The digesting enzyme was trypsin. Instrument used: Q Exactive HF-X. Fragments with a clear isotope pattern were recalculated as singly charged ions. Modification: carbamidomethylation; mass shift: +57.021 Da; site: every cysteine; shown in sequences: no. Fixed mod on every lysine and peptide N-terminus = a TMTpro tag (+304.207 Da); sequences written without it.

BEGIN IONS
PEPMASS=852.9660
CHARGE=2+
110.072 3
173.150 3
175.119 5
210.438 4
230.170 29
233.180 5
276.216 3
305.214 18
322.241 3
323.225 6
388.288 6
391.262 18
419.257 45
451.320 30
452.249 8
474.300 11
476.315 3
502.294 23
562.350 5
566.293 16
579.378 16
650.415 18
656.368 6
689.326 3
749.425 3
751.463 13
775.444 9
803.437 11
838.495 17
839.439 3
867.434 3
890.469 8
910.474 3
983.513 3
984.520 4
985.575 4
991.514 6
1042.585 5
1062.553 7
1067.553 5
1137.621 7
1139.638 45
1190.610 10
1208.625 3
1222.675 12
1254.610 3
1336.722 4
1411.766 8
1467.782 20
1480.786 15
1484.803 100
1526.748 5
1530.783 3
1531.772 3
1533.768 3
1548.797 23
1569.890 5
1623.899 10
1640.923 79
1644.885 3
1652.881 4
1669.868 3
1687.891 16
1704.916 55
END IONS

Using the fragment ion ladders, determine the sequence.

Precursor record: m/z 852.9660 | charge 2+ | neutral mass 1703.917 Da.

y-ion series, C-terminus onward, starting at 19.018 (water plus a proton):
y1 451.320: +432.302 = K(+304.21)
y2 579.378: +128.058 = Q
y3 650.415: +71.037 = A
y4 751.463: +101.048 = T
y5 838.495: +87.032 = S
y7 1042.585: +204.090 = a gap that may be F + G (this step gives no order)
y8 1139.638: +97.053 = P
What remains between the final y ion and the whole peptide (MH+)? 565.29 = a gap that may be C(+57.02) + T, or M(+15.99) + N, after taking off the terminal +304.21 (this step gives no order)

The b series goes from the N-terminus, and its starting value is a proton (1.007):
b1 419.257: +418.250 = N with the terminal +304.21
b2 566.293: +147.036 = M(+15.99)
b ion 867.434: +301.141 = an unresolved gap
b ion 1254.610: +387.176 = an unresolved gap
Final b -> MH+ less water: 432.30 = K(+304.21)

Result: NM(ox)P[204.090]STAQK, incomplete where a mass is shown.

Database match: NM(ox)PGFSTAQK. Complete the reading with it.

The gap of 204.090 is GF, calculated 204.090.
Whole peptide: calculated 1703.916 Da, measured 1703.917.

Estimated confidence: 99%
Peak annotations: 305.214 whole tag, 391.262 a1, 419.257 b1, 451.320 y1, 502.294 b2-CH4SO, 562.350 y2-NH3, 566.293 b2, 579.378 y2, 650.415 y3, 656.368 b4-CH4SO, 751.463 y4, 803.437 b5-CH4SO, 838.495 y5, 839.439 a5, 867.434 b5, 890.469 b6-CH4SO, 991.514 b7-CH4SO, 1042.585 y7, 1062.553 b8-CH4SO, 1139.638 y8, 1190.610 b9-CH4SO, 1222.675 y9-CH4SO, 1254.610 b9, 1704.916 p